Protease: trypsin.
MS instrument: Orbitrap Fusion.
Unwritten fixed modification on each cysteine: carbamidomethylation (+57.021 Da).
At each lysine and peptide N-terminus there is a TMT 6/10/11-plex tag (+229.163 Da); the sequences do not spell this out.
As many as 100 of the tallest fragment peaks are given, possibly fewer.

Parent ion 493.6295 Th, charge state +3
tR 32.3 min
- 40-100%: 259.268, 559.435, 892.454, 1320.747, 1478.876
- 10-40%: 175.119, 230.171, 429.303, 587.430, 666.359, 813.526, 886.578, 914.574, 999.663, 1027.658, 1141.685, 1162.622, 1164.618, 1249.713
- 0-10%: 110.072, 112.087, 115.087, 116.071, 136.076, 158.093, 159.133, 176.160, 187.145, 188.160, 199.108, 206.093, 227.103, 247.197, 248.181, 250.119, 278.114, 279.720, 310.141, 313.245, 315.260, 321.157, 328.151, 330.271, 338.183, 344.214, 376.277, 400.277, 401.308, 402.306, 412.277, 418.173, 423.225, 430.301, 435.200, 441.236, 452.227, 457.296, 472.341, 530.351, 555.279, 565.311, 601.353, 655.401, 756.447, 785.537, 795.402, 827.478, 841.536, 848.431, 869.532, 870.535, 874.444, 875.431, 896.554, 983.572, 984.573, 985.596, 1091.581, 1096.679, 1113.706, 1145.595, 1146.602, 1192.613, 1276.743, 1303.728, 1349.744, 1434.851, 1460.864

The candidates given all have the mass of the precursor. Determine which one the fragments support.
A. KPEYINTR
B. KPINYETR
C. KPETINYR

Pick C, KPETINYR.

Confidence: very strong
Peak labels:
| m/z | ion |
|---|---|
| 112.087 | imm R-NH3 |
| 136.076 | imm Y |
| 158.093 | y1-NH3 |
| 175.119 | y1 |
| 230.171 | intact tag |
| 310.141 | int PET-H2O |
| 321.157 | y2-NH3 |
| 328.151 | int PET |
| 338.183 | y2 |
| 435.200 | y3-NH3 |
| 441.236 | int PETI |
| 452.227 | y3 |
| 555.279 | int PETIN |
| 559.435 | a1 |
| 565.311 | y4 |
| 587.430 | b1 |
| 666.359 | y5 |
| 785.537 | a3 |
| 795.402 | y6 |
| 813.526 | b3 |
| 874.444 | y7-H2O |
| 875.431 | y7-NH3 |
| 886.578 | a4 |
| 892.454 | y7 |
| 914.574 | b4 |
| 999.663 | a5 |
| 1027.658 | b5 |
| 1478.876 | precursor |